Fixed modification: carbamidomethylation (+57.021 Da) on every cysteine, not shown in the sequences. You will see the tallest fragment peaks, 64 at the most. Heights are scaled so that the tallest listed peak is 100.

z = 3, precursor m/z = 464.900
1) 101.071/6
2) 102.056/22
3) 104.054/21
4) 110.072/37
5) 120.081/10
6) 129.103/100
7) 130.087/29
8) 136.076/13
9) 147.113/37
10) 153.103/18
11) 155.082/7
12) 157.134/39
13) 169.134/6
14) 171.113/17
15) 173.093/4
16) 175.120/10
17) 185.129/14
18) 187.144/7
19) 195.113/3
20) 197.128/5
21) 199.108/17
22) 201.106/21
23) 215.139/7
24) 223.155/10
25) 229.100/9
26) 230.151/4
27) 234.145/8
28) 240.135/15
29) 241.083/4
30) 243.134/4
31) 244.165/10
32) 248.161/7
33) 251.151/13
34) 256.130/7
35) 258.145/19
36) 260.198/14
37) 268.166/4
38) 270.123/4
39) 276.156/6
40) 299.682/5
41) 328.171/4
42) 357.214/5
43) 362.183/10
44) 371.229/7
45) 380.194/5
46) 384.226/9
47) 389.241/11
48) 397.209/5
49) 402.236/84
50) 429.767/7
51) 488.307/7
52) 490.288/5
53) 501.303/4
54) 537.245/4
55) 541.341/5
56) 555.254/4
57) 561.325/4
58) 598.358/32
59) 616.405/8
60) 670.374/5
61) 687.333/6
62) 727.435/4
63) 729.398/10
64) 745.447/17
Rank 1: HLEEKDMLYSK (secure, 99%)
Calculated monoisotopic mass: 1391.6755 Da
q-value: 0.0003
Protein: Eukaryotic translation initiation factor 5B (NCU05270, Q7S829)
Protein positions: 1057-1067
Protein's organism: Neurospora crassa
Neutral mass: 1391.678 Da
Order not shown by the fragments: H1-L2, E4-L8
Peak assignments:
147.113	y1+
234.145	y2+
397.209	y3+
199.108	y3++
251.151	b2+
380.194	b3+
129.103	y1-H2O+
130.087	y1-NH3+
362.183	b3-H2O+
223.155	a2+
102.056	imm E
104.054	imm M
110.072	imm H
136.076	imm Y

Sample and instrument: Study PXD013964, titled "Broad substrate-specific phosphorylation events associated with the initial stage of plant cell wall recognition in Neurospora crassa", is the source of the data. Material from Neurospora crassa was analysed. Digestion of the proteins employed trypsin. Spectra from Q Exactive.